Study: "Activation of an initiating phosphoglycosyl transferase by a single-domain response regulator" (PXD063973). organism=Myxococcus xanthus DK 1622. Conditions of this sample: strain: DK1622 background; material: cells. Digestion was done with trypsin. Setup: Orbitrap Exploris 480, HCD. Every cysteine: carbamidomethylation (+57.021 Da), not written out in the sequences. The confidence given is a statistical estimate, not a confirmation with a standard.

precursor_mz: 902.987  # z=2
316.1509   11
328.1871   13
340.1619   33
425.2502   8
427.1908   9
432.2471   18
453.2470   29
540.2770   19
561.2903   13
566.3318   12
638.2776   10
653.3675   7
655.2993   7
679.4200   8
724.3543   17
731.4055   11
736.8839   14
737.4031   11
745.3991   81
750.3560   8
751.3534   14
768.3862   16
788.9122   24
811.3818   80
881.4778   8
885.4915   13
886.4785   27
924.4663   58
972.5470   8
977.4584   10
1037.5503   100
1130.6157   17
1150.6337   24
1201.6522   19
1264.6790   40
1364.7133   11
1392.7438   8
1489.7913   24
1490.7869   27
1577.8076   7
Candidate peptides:
* VLDLYAGTGALGLEAVSR (prob. 0.90)
Modifications: none | Monoisotopic mass: 1803.9731 Da | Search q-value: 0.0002 | Taxon: Myxococcus xanthus | Neutral mass: 1803.959 Da | Order taken from the database: V1-D3, G7-T8, G9-L11, G12-R18
Peak labels:
  731.4055 y7
  972.5470 y10
  1130.6157 y12
  1201.6522 y13
  1364.7133 y14
  328.1871 b3
Likely also present: DISPQNILISYEGEVK (2+, m/z 902.97): b3 316.1509, y4 432.2471, y5 561.2903, b6 655.2993, y6 724.3543, b7 768.3862, y7 811.3818, b8 881.4778, y8 924.4663, y9 1037.5503, y10 1150.6337, y11 1264.6790, y12 1392.7438, y13 1489.7913